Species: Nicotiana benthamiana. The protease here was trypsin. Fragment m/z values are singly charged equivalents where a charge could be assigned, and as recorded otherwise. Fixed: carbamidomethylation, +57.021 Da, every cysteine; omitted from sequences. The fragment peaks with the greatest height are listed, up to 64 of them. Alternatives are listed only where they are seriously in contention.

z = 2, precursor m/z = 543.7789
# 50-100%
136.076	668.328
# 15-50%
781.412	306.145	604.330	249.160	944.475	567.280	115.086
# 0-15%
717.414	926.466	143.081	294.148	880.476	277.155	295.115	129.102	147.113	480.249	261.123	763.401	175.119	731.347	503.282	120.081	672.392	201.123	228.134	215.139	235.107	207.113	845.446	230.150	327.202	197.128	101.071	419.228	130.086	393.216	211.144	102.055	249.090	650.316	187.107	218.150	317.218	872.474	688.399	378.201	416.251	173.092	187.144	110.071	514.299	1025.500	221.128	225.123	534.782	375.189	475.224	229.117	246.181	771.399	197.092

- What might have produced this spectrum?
  AAYLTSSVM[+15.9949]K
Certainty: 99%

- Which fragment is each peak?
  147.113 y1, 294.148 y2, 393.216 y3, 480.249 y4, 567.280 y5, 668.328 y6, 781.412 y7, 944.475 y8, 143.081 b2, 306.145 b3, 419.228 b4, 129.102 y1-H2O, 130.086 y1-NH3, 230.150 y2-CH4SO, 416.251 y4-CH4SO, 503.282 y5-CH4SO, 604.330 y6-CH4SO, 650.316 y6-H2O, 717.414 y7-CH4SO, 763.401 y7-H2O, 880.476 y8-CH4SO, 926.466 y8-H2O, 115.086 a2, 187.107 internal SV, 187.144 internal LT-CO, 197.128 internal LT-H2O, 207.113 internal AY-CO, 215.139 internal LT, 235.107 internal AY, 249.160 internal YL-CO, 277.155 internal YL, 375.189 internal TSSV, 378.201 internal YLT, 136.076 imm. Y